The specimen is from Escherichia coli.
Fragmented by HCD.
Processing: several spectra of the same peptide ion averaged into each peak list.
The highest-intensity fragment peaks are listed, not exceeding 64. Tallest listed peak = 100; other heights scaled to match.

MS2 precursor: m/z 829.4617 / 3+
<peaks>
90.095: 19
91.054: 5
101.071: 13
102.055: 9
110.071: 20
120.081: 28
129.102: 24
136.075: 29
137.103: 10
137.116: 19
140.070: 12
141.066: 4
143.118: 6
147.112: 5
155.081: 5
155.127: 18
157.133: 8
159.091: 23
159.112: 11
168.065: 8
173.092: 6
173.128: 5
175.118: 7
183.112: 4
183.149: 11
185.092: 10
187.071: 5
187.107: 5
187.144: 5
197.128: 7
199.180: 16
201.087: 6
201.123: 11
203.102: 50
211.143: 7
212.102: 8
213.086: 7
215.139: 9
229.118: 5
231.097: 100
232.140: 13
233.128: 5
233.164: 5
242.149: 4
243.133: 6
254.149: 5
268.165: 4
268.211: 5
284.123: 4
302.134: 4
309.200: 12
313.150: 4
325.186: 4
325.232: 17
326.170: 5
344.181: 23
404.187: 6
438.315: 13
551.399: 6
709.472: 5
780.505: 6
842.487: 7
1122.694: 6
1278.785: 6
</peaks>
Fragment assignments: Imm-Q 101.071, Imm-E 102.055, Imm-H 110.071, y1-H2O 137.116, y1 155.127, internal-AE-CO 173.092, internal-AE 201.087, a2 203.102, b2-H2O 213.086, internal-EI-CO 215.139, b2 231.097, internal-EI 243.133, y2 268.211, internal-AET-H2O 284.123, internal-AET 302.134, y3 325.232, b3-H2O 326.170, b3 344.181, y4 438.315, y5 551.399, y7 709.472, y8 780.505, y12 1122.694, y14 1278.785
Interpretation: TEIIAETGAGQHGVASALASALLGLK(+8)
Chance of being right: 90%
Modifications: a heavy SILAC label on K26
Calculated mass: 2485.3632 Da
Intensity explained: 49%
Bonds covered: 11 of 25
Protein: Tryptophan synthase beta chain (trpB, P0A879)
Protein positions: 104-129
Taxon: Escherichia coli
Stretches of unproven order: T1-E2, I4-H12, G13-V14, A15-L18, S20-A21